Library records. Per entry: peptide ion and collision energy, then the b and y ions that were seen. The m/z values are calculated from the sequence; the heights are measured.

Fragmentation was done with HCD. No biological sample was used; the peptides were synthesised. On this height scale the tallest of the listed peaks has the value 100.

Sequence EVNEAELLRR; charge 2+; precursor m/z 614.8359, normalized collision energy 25
-----
175.12 / 56% "y1"
229.12 / 12% "b2"
343.16 / 6% "b3"
379.24 / 44% "y6++"
472.20 / 15% "b4"
500.78 / 24% "y8++"
550.31 / 100% "y9++"
557.39 / 25% "y4"
672.28 / 10% "b6"
686.43 / 9% "y5"
757.47 / 16% "y6"
1000.55 / 9% "y8"
1054.55 / 59% "b9"
-----

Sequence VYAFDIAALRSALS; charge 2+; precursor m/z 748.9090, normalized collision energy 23
-----
106.05 / 2% "y1"
219.13 / 57% "y2"
263.14 / 100% "b2"
290.17 / 4% "y3"
334.18 / 85% "b3"
377.20 / 18% "y4"
451.28 / 1% "y9++"
481.24 / 18% "b4"
508.79 / 4% "y10++"
533.30 / 60% "y5"
560.81 / 22% "b10++"
582.32 / 4% "y11++"
596.27 / 33% "b5"
604.33 / 28% "b11++"
617.84 / 8% "y12++"
639.85 / 64% "b12++"
646.39 / 44% "y6"
696.39 / 60% "b13++"
699.37 / 7% "y13++"
709.36 / 33% "b6"
717.43 / 62% "y7"
780.39 / 20% "b7"
788.46 / 95% "y8"
851.43 / 14% "b8"
901.55 / 26% "y9"
964.51 / 12% "b9"
1016.57 / 42% "y10"
1120.61 / 18% "b10"
1163.64 / 32% "y11"
1207.65 / 5% "b11"
1234.68 / 43% "y12"
1278.68 / 34% "b12"
1391.77 / 1% "b13"
1397.74 / 2% "y13"
-----

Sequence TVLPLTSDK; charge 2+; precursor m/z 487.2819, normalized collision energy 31
-----
147.11 / 23% "y1"
201.12 / 86% "b2"
262.14 / 2% "y2"
314.21 / 9% "b3"
330.68 / 26% "y6++"
349.17 / 7% "y3"
387.22 / 14% "y7++"
450.22 / 14% "y4"
563.30 / 8% "y5"
660.36 / 100% "y6"
773.44 / 64% "y7"
872.51 / 2% "y8"
-----